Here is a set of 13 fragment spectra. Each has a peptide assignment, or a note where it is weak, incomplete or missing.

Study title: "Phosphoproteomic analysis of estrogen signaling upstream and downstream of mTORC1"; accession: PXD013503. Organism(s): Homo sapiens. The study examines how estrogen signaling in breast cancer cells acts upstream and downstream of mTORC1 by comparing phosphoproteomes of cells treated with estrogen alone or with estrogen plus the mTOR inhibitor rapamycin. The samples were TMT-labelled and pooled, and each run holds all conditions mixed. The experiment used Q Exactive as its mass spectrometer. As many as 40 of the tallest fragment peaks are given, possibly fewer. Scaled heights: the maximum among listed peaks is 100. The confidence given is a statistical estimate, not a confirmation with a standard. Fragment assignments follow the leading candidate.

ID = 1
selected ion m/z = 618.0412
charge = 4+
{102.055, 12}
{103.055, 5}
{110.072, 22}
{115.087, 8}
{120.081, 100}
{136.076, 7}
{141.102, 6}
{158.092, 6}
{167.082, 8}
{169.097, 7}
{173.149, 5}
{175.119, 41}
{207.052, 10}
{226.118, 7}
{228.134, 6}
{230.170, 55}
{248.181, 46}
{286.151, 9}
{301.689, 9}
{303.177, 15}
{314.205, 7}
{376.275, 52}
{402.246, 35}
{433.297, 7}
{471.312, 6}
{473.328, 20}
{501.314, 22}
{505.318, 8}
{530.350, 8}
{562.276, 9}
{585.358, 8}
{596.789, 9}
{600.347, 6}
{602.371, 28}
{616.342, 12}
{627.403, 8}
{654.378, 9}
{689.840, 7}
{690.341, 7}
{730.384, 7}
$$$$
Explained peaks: no assignments
Interpretation: no confident match

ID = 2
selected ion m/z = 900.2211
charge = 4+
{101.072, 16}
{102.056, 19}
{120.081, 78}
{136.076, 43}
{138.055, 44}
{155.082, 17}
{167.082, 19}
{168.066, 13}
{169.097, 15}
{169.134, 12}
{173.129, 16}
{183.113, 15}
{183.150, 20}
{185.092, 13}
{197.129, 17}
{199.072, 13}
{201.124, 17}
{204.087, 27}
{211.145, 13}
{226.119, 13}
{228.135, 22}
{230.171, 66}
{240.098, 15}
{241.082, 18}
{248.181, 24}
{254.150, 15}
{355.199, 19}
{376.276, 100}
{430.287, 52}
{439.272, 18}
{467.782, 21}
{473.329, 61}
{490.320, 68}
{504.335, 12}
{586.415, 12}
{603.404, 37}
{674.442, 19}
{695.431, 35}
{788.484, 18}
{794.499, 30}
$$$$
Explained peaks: no assignments
Interpretation: none found

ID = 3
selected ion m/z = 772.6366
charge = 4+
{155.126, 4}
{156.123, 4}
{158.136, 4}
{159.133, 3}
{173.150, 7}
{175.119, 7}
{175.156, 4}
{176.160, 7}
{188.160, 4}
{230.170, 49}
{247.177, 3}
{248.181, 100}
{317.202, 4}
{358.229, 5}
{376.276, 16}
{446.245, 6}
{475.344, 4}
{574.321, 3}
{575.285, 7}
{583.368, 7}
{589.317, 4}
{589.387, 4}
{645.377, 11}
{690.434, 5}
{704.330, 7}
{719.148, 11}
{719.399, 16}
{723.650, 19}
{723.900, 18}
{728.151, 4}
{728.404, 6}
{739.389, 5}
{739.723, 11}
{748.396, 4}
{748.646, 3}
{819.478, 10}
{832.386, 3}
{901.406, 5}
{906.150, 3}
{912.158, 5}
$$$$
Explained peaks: 230.170 intact tag, 317.202 b(1), 376.276 y(1), 446.245 b(2), 475.344 y(2), 575.285 b(3), 583.368 y(9)^3, 589.387 y(3), 690.434 y(4), 704.330 b(4), 819.478 y(5), 832.386 b(5), 901.406 b(6)-98
Interpretation: (tmt)-SEEEQS(ph)SS(ph)SVK(tmt)K(tmt)DETNVK(tmt) - speculative, 25%; (tmt)-SEEEQS(ph)S(ph)SSVK(tmt)K(tmt)DETNVK(tmt) - speculative, 25%; (tmt)-SEEEQS(ph)SSS(ph)VK(tmt)K(tmt)DETNVK(tmt) - speculative, 20%; (tmt)-SEEEQSSS(ph)S(ph)VK(tmt)K(tmt)DETNVK(tmt) - speculative, 10%
The fragments leave the site open.

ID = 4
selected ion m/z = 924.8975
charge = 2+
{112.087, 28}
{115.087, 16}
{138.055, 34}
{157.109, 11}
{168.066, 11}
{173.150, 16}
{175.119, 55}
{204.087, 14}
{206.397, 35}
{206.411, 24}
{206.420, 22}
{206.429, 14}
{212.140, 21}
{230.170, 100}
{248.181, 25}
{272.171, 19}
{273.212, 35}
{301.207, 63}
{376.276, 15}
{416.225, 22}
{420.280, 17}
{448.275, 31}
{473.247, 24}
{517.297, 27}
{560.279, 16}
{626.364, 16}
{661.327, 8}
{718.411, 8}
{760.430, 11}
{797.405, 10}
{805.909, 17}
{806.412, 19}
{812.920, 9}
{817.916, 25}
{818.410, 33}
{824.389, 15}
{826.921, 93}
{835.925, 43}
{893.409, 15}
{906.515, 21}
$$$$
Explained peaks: 112.087 immonium R-17, 157.109 y(1)-18, 175.119 y(1), 230.170 intact tag, 273.212 a(1), 301.207 b(1), 416.225 y(4), 420.280 a(2), 448.275 b(2), 473.247 y(5), 517.297 b(3)-98, 560.279 y(6), 661.327 y(7), 760.430 b(5)-98, 824.389 y(8), 893.409 y(9)-98
Interpretation: (tmt)-AFS(ph)SRS(ph)YTSGPGSR - fair, 70%; (tmt)-AFSS(ph)RS(ph)YTSGPGSR - speculative, 25%
The fragments leave the site open.

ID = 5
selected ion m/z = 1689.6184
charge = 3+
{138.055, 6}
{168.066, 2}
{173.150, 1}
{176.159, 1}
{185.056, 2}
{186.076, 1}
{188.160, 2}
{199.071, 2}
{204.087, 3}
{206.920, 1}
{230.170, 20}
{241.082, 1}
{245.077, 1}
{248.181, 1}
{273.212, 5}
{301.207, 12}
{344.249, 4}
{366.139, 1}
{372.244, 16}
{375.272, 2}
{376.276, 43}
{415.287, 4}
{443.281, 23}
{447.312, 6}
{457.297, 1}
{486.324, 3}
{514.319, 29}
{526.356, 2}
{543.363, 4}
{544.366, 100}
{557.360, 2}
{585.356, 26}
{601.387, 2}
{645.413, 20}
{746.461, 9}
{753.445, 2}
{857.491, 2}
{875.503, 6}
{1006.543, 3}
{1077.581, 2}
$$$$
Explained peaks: no assignments
Interpretation: unknown

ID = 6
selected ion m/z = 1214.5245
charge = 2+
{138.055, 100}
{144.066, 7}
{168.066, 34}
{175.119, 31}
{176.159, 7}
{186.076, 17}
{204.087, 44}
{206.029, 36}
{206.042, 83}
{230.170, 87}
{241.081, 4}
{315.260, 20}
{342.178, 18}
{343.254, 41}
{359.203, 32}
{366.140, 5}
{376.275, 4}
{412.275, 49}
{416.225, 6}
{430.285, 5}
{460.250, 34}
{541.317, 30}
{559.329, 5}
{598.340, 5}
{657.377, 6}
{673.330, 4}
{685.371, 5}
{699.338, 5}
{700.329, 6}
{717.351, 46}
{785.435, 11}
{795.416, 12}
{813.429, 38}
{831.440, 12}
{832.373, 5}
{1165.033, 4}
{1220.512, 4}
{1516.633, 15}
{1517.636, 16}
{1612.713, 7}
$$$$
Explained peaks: no assignments
Interpretation: no reliable match

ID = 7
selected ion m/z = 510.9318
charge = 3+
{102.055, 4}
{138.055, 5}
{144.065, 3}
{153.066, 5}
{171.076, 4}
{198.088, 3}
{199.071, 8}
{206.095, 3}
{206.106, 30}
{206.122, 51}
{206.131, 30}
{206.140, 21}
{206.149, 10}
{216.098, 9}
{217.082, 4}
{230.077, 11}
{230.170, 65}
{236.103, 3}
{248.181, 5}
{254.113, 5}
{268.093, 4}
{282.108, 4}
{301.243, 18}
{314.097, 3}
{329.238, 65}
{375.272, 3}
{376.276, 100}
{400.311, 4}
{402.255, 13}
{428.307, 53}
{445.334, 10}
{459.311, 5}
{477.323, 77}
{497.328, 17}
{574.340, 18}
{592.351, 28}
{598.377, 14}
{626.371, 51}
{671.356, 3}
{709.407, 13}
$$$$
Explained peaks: 102.055 immonium E, 198.088 internal-TN-18, 199.071 internal-DT-18, 216.098 internal-TN, 217.082 internal-DT, 230.077 internal-ND, 230.170 intact tag, 301.243 a(1), 329.238 b(1), 376.276 y(1), 400.311 a(2), 428.307 b(2), 459.311 y(2)-18, 477.323 y(2), 497.328 b(3)-98, 574.340 y(3)-18, 592.351 y(3), 626.371 b(4)-98
Interpretation: (tmt)-VVS(ph)ETNDTK(tmt) - good, 95%
Monoisotopic mass: 1529.7744 Da

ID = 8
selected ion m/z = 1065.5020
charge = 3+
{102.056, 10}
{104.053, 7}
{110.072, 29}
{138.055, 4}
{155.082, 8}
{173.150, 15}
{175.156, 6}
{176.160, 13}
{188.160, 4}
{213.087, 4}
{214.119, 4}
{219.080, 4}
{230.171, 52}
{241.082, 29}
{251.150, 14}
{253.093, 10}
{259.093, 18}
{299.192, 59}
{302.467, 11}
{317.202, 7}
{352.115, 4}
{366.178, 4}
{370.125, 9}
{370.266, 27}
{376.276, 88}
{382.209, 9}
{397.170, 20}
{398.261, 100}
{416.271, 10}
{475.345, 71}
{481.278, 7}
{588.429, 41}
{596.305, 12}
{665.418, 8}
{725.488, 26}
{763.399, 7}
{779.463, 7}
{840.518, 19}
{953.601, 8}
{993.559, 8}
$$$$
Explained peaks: 102.056 immonium E, 104.053 immonium M, 110.072 immonium H, 155.082 internal-PG, 214.119 internal-NV, 230.171 intact tag, 241.082 internal-EE-18, 251.150 internal-HL, 253.093 internal-DH, 259.093 internal-EE, 366.178 internal-IDH, 376.276 y(1), 382.209 internal-PGLN, 397.170 b(1), 398.261 b(2)-98, 475.345 y(2), 481.278 internal-PGLNV, 588.429 y(3), 596.305 internal-PGLNVD, 665.418 b(5)-98, 725.488 y(4), 763.399 b(5), 779.463 b(6)-98, 840.518 y(5), 953.601 y(6), 993.559 b(8)-98
Interpretation: (tmt)-S(ph)VPGLNVDMEEEEEEEDIDHLVK(tmt) isolated at M+1 - firm, 99%
Monoisotopic mass: 3192.4827 Da

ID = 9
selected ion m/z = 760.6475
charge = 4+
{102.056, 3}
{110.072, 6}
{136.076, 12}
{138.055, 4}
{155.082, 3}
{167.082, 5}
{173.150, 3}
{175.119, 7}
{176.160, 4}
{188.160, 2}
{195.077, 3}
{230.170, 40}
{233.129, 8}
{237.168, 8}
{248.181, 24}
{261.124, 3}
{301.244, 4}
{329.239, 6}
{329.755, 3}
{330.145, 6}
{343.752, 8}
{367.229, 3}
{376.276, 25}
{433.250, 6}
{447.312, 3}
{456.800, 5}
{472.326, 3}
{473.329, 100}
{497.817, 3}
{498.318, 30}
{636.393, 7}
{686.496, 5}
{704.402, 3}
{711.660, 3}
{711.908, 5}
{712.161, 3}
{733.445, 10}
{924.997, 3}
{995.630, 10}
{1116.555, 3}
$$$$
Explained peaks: no assignments
Interpretation: not identified

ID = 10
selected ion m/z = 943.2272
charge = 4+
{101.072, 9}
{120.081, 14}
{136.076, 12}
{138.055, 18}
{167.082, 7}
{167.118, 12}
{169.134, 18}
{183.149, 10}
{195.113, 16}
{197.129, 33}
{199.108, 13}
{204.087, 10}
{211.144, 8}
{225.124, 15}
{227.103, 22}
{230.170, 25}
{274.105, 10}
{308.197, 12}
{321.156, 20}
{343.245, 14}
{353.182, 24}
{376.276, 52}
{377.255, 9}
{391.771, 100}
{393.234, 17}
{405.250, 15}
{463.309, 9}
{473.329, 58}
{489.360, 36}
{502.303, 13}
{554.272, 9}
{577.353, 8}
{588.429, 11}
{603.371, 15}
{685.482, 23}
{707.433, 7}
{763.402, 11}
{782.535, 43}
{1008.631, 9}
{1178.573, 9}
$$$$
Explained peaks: no assignments
Interpretation: no peptide assigned

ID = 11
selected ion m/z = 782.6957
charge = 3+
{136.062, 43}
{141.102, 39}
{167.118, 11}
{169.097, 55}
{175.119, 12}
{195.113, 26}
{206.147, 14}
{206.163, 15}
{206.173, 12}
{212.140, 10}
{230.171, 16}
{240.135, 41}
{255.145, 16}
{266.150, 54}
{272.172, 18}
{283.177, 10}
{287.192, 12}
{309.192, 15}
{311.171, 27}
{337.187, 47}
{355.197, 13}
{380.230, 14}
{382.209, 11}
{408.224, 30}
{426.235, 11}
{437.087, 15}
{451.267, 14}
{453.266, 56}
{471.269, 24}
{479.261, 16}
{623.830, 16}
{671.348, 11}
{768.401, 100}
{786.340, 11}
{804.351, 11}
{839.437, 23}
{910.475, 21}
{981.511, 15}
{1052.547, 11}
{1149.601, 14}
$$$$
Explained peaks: 175.119 y(1), 230.171 intact tag, 240.135 internal-PAA, 255.145 y(2)-17, 266.150 internal-PPA, 272.172 y(2), 287.192 b(1), 311.171 internal-PAAA, 337.187 internal-PPAA, 382.209 internal-PAAAA, 408.224 internal-PPAAA, 453.266 b(3)-98, 471.269 y(4), 479.261 internal-PPAAAA, 623.830 y(13)^2, 671.348 y(6), 768.401 y(7), 804.351 b(6)-98, 839.437 y(8), 910.475 y(9), 981.511 y(10), 1052.547 y(11), 1149.601 y(12)
Interpretation: (tmt)-GPS(ph)PSS(ph)PTPPAAAAPAEQAPR - fair, 70%; (tmt)-GPS(ph)PS(ph)SPTPPAAAAPAEQAPR - speculative, 20%; (tmt)-GPS(ph)PSSPT(ph)PPAAAAPAEQAPR - speculative, 10%
The fragments leave the site open.

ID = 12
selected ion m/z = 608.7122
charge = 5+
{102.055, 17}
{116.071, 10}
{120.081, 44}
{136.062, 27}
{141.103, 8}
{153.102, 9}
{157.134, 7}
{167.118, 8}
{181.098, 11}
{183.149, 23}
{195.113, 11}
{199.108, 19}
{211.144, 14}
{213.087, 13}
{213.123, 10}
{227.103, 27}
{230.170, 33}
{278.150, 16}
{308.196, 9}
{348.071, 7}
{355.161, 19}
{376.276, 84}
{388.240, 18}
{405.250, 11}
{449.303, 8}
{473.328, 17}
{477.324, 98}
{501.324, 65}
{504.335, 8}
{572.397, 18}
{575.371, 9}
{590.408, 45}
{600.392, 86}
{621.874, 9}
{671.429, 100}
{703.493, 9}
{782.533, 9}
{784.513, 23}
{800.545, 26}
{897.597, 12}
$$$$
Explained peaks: 102.055 immonium E, 167.118 internal-PP-28, 183.149 internal-LP-28, 195.113 internal-PP, 199.108 internal-PE-28, 211.144 internal-LP, 227.103 internal-PE, 230.170 intact tag, 308.196 internal-PPL, 355.161 internal-PEQ, 376.276 y(1), 388.240 b(2), 405.250 internal-PPPL, 449.303 y(6)^2, 473.328 a(3), 477.324 y(2), 501.324 b(3), 572.397 y(3)-18, 590.408 y(3), 600.392 b(4), 671.429 b(5), 703.493 y(4), 782.533 y(5)-18, 784.513 b(6), 800.545 y(5), 897.597 y(6)
Interpretation: (tmt)-ASLVALPEQTAS(ph)EEET(ph)PPPLLTK(tmt) - tentative, 45%; (tmt)-ASLVALPEQT(ph)ASEEET(ph)PPPLLTK(tmt) - speculative, 35%; (tmt)-ASLVALPEQT(ph)AS(ph)EEETPPPLLTK(tmt) - speculative, 20%
The fragments leave the site open.

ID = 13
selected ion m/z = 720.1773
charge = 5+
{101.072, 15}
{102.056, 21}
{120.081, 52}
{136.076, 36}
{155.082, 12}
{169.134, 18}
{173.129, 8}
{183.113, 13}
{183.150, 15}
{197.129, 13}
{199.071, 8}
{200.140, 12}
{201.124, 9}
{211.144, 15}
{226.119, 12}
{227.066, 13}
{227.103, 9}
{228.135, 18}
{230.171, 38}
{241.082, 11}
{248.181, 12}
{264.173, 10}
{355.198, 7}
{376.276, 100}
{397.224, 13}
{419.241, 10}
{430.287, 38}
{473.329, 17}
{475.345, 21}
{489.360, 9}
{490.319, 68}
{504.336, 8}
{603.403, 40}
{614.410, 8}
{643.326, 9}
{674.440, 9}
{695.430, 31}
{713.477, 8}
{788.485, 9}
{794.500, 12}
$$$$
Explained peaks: no assignments
Interpretation: no confident match